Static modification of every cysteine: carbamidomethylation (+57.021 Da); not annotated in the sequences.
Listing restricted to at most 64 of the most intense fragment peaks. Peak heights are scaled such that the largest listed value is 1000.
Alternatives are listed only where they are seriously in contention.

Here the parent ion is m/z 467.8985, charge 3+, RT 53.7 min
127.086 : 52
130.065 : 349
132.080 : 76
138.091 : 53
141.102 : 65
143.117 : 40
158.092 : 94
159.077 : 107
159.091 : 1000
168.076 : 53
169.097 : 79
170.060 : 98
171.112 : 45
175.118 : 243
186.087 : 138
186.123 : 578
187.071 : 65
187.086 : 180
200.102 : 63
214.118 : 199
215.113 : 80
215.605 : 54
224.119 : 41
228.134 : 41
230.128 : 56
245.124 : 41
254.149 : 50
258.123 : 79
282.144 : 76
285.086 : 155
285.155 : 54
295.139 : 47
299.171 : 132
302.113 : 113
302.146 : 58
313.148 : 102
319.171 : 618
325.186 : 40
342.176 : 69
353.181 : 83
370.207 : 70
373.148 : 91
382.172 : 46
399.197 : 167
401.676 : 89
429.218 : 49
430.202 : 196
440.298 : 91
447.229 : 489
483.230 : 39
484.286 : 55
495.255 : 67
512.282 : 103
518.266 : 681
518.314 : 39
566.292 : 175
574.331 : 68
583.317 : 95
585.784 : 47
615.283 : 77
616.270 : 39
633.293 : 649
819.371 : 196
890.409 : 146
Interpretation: NVQGLAWDAQGSR
Estimated probability: 99%
Modified residues: none
Calculated mass: 1400.6797 Da
Precursor error: -4.3 ppm
Cleavages seen: 10 of 12
Species: Nitrososphaera viennensis
Order not shown by the fragments: N1-V2, G11-S12
Ions assigned:
- y(1), 175.118
- y(3), 319.171
- y(4), 447.229
- y(4)^2, 224.119
- y(5), 518.266
- y(6), 633.293
- y(7), 819.371
- y(8), 890.409
- b(2), 214.118
- b(3), 342.176
- b(4), 399.197
- b(5), 512.282
- b(6), 583.317
- y(1)-17, 158.092
- y(2)-17, 245.124
- y(3)-17, 302.146
- y(4)-18, 429.218
- y(4)-17, 430.202
- y(4)-18^2, 215.113
- y(4)-17^2, 215.605
- y(6)-18, 615.283
- y(6)-17, 616.270
- y(7)-17^2, 401.676
- y(11)-18^2, 585.784
- b(4)-17, 382.172
- b(5)-17, 495.255
- b(6)-17, 566.292
- a(2), 186.123
- a(5), 484.286
- internal GL-28, 143.117
- internal DA-28, 159.077
- internal GL, 171.112
- internal QG, 186.087
- internal DA, 187.071
- internal AQ, 200.102
- internal VQ, 228.134
- internal AW-28, 230.128
- internal AW, 258.123
- internal VQG, 285.155
- internal QGL, 299.171
- internal WD, 302.113
- internal QGLA, 370.207
- internal AWD, 373.148
- Imm-W, 159.091

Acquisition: This sample is of Nitrososphaera viennensis EN76 origin. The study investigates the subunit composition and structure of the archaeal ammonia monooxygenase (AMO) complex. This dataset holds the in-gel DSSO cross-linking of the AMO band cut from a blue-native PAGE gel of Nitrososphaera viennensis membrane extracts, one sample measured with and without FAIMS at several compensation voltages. Membranes from ultracentrifugation, DDM extraction, BN-PAGE; AMO band cut and cross-linked in-gel with DSSO, trypsin digestion; nano-LC (UltiMate 3000 RSLC) on Q Exactive HF-X, with or without FAIMS at CV -40/-55/-70 V. Recorded for this sample: strain: EN76; material: membrane protein complex (ammonia monooxygenase band); treatment: DSSO cross-linking; medium: freshwater medium with ammonium chloride and pyruvate, continuous culture; extract: DDM membrane extract, BN-PAGE band 7. The proteins were cleaved with trypsin. Which fragmentation method? HCD.